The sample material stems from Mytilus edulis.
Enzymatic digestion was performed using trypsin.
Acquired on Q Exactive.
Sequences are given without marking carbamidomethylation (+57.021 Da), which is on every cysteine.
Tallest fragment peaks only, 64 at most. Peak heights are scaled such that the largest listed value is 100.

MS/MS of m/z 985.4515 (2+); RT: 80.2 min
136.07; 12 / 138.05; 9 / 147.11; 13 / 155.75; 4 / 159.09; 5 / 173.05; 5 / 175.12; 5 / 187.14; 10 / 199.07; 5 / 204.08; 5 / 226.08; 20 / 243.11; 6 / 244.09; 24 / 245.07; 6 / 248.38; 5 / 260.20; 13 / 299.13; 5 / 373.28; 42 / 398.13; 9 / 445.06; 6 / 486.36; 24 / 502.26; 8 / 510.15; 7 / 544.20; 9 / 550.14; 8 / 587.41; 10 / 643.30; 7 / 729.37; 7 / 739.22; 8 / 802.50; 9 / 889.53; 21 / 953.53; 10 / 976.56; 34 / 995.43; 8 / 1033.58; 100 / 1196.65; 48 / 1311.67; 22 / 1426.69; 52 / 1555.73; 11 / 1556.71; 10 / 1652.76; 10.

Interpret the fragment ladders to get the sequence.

The 2+ precursor at m/z 985.4515 corresponds to a neutral mass of 1968.888 Da.

Starting from water plus a proton (19.018), the y series reads from the C-terminus:
y1 147.11: +128.09 = K
y2 260.20: +113.09 = L/I
y3 373.28: +113.08 = L/I
y4 486.36: +113.08 = L/I
y5 587.41: +101.05 = T
y7 802.50: +215.09 = a mass that would fit N + T, or Q + S
y8 889.53: +87.03 = S
y9 976.56: +87.03 = S
y10 1033.58: +57.02 = G
y11 1196.65: +163.07 = Y
y12 1311.67: +115.02 = D
y13 1426.69: +115.02 = D
y14 1555.73: +129.04 = E
MH+ - last y ion: 414.17 = an open gap

b ions, from the N-terminus, starting at a proton (1.007):
b2 173.05: +172.04 = a mass that would fit D + G
b? 544.20: +371.15 = an open gap

The complement of y 1555.73 lies 242.12 from b 173.05: a mass that would fit E + L/I, or K + N

Together the steps give {172.04}{242.12}EDDYGSS{215.09}TLLLK, with each open stretch written as its mass. Mass does not tell L from I, so L stands for either.

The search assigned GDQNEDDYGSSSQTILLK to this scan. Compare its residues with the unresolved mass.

Gap 172.04 -> GD (172.048)
Gap 242.12 -> QN (242.102)
Gap 215.09 -> SQ (215.091)
Its calculated mass is 1968.891 Da, and the precursor gives 1968.888.

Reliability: 99%
Peak identities:
  136.07 immonium Y
  147.11 y1
  173.05 b2
  243.11 int(QN)
  244.09 int(DQ)
  245.07 int(ED)
  260.20 y2
  373.28 y3
  398.13 b4-17
  486.36 y4
  544.20 b5
  587.41 y5
  802.50 y7
  889.53 y8
  976.56 y9
  1033.58 y10
  1196.65 y11
  1311.67 y12
  1426.69 y13
  1555.73 y14
  1652.76 y15-17